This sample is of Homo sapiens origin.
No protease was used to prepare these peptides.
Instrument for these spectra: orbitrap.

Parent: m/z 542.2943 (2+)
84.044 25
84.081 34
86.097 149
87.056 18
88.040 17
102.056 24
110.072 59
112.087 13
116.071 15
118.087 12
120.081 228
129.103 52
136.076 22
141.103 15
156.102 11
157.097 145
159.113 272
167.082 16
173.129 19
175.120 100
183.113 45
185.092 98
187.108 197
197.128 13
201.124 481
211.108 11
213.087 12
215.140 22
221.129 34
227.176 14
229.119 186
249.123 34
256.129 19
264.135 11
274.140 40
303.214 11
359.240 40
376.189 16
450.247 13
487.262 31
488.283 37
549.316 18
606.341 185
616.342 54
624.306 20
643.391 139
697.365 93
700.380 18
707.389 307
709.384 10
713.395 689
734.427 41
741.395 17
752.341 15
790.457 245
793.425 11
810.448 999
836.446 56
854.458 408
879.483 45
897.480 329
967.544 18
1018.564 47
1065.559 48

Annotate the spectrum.
359.240 y3+; 488.283 y4+; 616.342 y5+; 713.395 y6+; 810.448 y7+; 897.480 y8+; 187.108 b2+; 274.140 b3+; 793.425 y7-NH3+; 256.129 b3-H2O+; 159.113 a2+; 157.097 internal-SP-CO; 167.082 internal-SP-H2O; 185.092 internal-SP; 84.044 E-H2O immonium; 86.097 L/I immonium; 102.056 E immonium; 112.087 R-NH3 immonium

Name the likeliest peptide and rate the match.
SVSPPQEARL
Confidence: 0.99
Lower-ranked matches: none close

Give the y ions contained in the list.
y3, y4, y5, y6, y7 and y8.